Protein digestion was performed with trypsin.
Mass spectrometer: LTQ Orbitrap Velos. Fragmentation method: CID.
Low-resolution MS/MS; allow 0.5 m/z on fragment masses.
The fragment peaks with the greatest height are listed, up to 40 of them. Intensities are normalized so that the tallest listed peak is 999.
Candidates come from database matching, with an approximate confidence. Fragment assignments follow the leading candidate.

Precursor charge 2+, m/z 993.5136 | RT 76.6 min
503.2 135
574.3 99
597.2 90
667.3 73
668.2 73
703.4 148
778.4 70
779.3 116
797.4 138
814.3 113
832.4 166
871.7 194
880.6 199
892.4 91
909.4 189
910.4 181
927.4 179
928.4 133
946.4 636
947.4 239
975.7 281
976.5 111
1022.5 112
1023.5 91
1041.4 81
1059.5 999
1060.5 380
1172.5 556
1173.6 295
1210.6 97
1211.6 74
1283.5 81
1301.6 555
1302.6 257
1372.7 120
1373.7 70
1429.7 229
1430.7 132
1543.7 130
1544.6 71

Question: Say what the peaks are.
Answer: {"503.2": "y4", "574.3": "y5", "703.4": "y6", "832.4": "y7", "946.4": "y8", "1059.5": "y9", "1172.5": "y10", "1301.6": "y11", "1372.7": "y12", "1429.7": "y13", "1543.7": "y14", "880.6": "y16 2+", "814.3": "b8", "927.4": "b9", "1283.5": "b12", "1041.4": "y9-H2O", "597.2": "b6-NH3", "667.3": "b7-H2O", "668.2": "b7-NH3", "797.4": "b8-NH3", "909.4": "b9-H2O", "1022.5": "b10-H2O", "947.4": "y8 iso1", "1060.5": "y9 iso1", "1173.6": "y10 iso1", "1302.6": "y11 iso1", "1373.7": "y12 iso1", "1430.7": "y13 iso1", "1544.6": "y14 iso1"}

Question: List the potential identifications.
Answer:
1. LLTDNGAEILNEEAWGLK: 99%

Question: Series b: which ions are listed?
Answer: b8, b9 and b12.

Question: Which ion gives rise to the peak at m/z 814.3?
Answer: Assignment for m/z 814.3: b8, i.e. the first 8 residues (LLTDNGAE), charge 1+.